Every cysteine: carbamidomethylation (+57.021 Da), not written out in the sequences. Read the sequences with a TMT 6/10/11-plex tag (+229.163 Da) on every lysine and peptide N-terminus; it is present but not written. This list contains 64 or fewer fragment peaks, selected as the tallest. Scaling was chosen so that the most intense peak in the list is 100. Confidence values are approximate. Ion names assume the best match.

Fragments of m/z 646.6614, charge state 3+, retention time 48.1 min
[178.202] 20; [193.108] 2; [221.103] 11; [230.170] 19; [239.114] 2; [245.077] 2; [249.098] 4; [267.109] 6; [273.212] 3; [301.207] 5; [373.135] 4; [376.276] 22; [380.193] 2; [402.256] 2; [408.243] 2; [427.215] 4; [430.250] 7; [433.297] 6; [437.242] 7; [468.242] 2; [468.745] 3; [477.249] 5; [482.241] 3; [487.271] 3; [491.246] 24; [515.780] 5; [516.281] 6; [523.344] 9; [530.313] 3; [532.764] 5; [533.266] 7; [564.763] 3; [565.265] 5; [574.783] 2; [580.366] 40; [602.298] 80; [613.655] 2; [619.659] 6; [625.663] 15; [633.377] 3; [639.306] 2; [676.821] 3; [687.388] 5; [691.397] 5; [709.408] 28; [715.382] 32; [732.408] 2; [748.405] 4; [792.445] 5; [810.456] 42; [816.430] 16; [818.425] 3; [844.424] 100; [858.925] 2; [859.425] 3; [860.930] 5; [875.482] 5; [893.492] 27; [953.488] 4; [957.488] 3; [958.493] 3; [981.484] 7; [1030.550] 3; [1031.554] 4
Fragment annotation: {"230.170": "whole tag", "239.114": "int(EH-CO)", "249.098": "int(EH-H2O)", "267.109": "int(EH)", "273.212": "a1", "301.207": "b1", "376.276": "y1", "380.193": "int(IEH)", "402.256": "a2", "430.250": "b2", "482.241": "b7-H2O(2+)", "487.271": "b3", "491.246": "b7(2+)", "523.344": "y2", "564.763": "b8(2+)", "580.366": "y3", "602.298": "b4", "687.388": "a5", "691.397": "y4-H2O", "709.408": "y4", "715.382": "b5", "792.445": "y5-H2O", "810.456": "y5", "816.430": "a6", "844.424": "b6", "893.492": "y6-CH4SO", "953.488": "a7", "957.488": "y6", "958.493": "y6 13C", "981.484": "b7", "1030.550": "y7-CH4SO"}
Ranking:
1. AEGDIEHM[Oxidation]TEGFK (0.99)
Backbone bonds with an ion: 12 of 12
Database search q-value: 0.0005
Protein match: Ataxin-10 (Atxn10, P28658)
Taxon: Mus musculus
Precursor neutral mass: 1936.962 Da
Order taken from the database: none

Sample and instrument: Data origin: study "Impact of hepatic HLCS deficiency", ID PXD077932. Sample source (organism): Mus musculus. Experimental condition: run type: fraction series; material: liver; genotype: Hlcs floxed; time: 24 h fasted; tmt mix: eGFP-injected control and iCre-injected Hlcs liver knockout; fraction: 22. Proteins were subjected to digestion with trypsin. Precursors were fragmented using HCD; instrument: Orbitrap Fusion Lumos.